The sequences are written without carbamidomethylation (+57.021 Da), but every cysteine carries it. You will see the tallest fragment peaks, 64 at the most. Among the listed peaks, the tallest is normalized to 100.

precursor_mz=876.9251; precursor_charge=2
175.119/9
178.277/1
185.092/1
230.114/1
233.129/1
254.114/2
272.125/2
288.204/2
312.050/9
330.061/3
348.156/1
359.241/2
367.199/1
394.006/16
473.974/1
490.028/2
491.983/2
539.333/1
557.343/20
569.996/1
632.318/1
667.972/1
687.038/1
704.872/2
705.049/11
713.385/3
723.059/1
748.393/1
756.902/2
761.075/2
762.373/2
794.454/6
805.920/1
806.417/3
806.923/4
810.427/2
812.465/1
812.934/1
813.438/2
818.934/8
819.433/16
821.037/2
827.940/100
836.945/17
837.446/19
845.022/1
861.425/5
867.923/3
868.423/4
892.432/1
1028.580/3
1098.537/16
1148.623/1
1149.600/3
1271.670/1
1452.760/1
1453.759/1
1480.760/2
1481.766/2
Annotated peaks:
y1 175.119
y2 288.204
y3 359.241
y5 557.343
y8 892.432
y11^2 632.318
y13^2 762.373
b3 230.114
b8 861.425
y5-H2O 539.333
y8-H3PO4 794.454
y13-H3PO4^2 713.385
y14-H3PO4^2 756.902
b11-H3PO4 1098.537
b15-H3PO4 1480.760
p-H3PO4^2 827.940
p-H2O^2 867.923
p-NH3^2 868.423
SP internal 185.092
SPY internal 348.156
b15-H3PO4 M+1 1481.766
Suggested sequence: AASPYSQRPAS(+79.97)PTAIR
Match confidence: high, 99%
Other candidates: none in contention
Mods: phosphorylation on S11 | Molecular formula: C72H118N23O26P | Theoretical neutral mass: 1751.8356 Da | Error: +0.0 ppm | Intensity explained: 55% | Backbone bonds with an ion: 7 of 15

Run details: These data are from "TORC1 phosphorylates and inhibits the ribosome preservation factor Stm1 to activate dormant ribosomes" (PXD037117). Organisms in this study: Saccharomyces cerevisiae and Homo sapiens. Recorded for this sample: extract: phosphopeptides (Fe(III)-IMAC enrichment). Data were collected on Orbitrap Fusion Lumos.